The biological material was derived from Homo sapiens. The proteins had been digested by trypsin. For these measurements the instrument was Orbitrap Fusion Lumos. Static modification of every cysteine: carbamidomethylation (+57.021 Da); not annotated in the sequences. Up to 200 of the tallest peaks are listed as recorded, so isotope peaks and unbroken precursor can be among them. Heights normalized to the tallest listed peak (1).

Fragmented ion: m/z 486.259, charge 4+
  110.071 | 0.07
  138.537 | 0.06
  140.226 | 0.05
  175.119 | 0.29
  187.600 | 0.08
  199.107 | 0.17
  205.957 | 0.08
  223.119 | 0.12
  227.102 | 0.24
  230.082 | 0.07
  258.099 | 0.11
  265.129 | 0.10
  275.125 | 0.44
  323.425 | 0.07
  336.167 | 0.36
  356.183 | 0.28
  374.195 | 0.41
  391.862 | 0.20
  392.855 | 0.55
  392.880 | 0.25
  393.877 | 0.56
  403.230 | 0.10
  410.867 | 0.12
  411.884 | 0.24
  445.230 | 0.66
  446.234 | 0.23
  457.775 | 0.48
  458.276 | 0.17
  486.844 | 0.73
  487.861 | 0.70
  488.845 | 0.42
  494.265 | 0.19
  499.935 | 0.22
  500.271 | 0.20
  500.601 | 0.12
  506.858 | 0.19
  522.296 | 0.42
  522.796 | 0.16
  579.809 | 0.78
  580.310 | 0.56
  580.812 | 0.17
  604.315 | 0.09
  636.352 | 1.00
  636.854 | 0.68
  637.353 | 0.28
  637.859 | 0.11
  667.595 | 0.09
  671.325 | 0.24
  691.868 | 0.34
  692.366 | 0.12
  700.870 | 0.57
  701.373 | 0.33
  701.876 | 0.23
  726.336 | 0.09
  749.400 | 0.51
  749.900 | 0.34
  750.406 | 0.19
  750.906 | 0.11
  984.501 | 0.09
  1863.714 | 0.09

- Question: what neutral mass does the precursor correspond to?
  (m/z − 1.00728) × 4 = 1941.007 Da.

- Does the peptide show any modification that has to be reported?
  No, there is none to report.

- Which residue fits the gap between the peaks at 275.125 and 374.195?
  Here the gap is 99.070, a match for valine (V) with its residue mass of 99.068.

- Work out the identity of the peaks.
  y1 +R	175.119
y3 +LD	403.230
y7^2+	457.775
y8^2+ +E	522.296
y9^2+ +D	579.809
y10^2+ +L	636.352
y11^2+ +E	700.870
y12^2+ +P	749.400
y12^3+	499.935
b2 +HH	275.125
b3 +V	374.195
b3^2+	187.600
b4 +A	445.230
b4^2+	223.119
b6 +PE	671.325
b6^2+	336.167
y11-H2O^2+	691.868
b3-H2O	356.183
internal-PE-CO	199.107
internal-PE	227.102
imm H	110.071
b4 isotope	446.234
y7^2+ isotope	458.276
y12^3+ isotope	500.271
y8^2+ isotope	522.796
y9^2+ isotope	580.310
y9^2+ 2nd isotope	580.812
y10^2+ isotope	636.854
y10^2+ 2nd isotope	637.353
y10^2+ 3rd isotope	637.859
y11-H2O^2+ isotope	692.366
y11^2+ isotope	701.373
y11^2+ 2nd isotope	701.876
y12^2+ isotope	749.900
y12^2+ 2nd isotope	750.406
y12^2+ 3rd isotope	750.906

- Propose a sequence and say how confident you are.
  #1 HHVAPELDELRLELDR, probability 0.99